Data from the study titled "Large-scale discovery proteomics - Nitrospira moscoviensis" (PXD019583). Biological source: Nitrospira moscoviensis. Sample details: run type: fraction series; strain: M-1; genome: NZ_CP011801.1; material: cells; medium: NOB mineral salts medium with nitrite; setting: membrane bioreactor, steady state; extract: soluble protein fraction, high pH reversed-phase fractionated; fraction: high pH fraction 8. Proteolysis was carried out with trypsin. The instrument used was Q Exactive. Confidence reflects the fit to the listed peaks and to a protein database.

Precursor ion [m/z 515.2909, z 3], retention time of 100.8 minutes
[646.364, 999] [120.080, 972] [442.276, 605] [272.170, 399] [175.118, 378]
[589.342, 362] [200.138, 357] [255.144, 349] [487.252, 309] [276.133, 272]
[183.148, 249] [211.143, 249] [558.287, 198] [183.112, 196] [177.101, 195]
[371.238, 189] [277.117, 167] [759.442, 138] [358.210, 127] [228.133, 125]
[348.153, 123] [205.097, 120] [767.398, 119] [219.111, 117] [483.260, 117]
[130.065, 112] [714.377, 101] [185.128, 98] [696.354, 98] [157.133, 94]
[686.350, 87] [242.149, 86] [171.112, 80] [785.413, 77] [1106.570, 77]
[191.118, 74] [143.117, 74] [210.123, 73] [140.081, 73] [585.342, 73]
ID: QVPIFEALGFAVPR (near certain, 99%)
Modified residues: none; Error: -3.2 ppm; Share of listed intensity explained: 91%; Backbone bonds with an ion: 10 of 13; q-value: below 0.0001; Neutral mass: 1542.851 Da; Order taken from the database: Q1-V2, P3-F5
Interpreted peaks:
  120.080 immonium F
  143.117 int. LG-CO
  157.133 int. AL-CO
  171.112 int. LG
  175.118 y1
  177.101 int. GF-CO
  183.148 int. PI-CO
  185.128 int. AL
  191.118 int. FA-CO
  200.138 a2
  205.097 int. GF
  210.123 b2-H2O
  211.143 int. PI
  219.111 int. FA
  228.133 b2
  242.149 int. ALG
  255.144 y2-NH3
  272.170 y2
  276.133 int. GFA
  277.117 int. FE
  348.153 int. FEA
  358.210 int. PIF
  371.238 y3
  442.276 y4
  487.252 int. PIFE
  558.287 int. PIFEA
  585.342 b5
  589.342 y5
  646.364 y6
  714.377 b6
  759.442 y7
  767.398 b7-H2O
  785.413 b7